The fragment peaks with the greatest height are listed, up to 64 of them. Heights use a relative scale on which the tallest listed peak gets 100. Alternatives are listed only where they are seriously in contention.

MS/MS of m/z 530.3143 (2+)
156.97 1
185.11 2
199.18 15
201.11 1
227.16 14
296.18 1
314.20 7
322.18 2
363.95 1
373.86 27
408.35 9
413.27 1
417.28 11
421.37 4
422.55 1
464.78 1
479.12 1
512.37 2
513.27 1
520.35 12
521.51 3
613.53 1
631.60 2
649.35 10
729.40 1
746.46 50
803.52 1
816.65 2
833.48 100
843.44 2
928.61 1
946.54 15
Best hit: ILSPEVVFR
P(correct): 99%
Elemental formula: C50H82N12O13
Error: +1.5 ppm
Matched intensity: 91%
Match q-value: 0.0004
Neutral mass: 1058.614 Da
Order taken from the database: F8-R9
Fragment matches: a(2) 199.18, b(2) 227.16, b(3) 314.20, y(2) 322.18, y(6)^2+ 373.86, y(7)-H2O^2+ 408.35, y(7)^2+ 417.28, y(3) 421.37, y(3) iso1 422.55, y(4) 520.35, y(5) 649.35, y(6) 746.46, y(7) 833.48, y(8) 946.54

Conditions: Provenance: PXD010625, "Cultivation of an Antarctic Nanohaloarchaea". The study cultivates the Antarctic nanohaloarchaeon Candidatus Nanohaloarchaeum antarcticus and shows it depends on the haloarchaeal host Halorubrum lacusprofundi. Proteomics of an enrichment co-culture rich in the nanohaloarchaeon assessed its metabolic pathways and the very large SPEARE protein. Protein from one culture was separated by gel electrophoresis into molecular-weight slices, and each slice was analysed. The digestion used trypsin. Spectrometer: Orbitrap Fusion Lumos. MS2 resolution: low (0.5 m/z tolerance).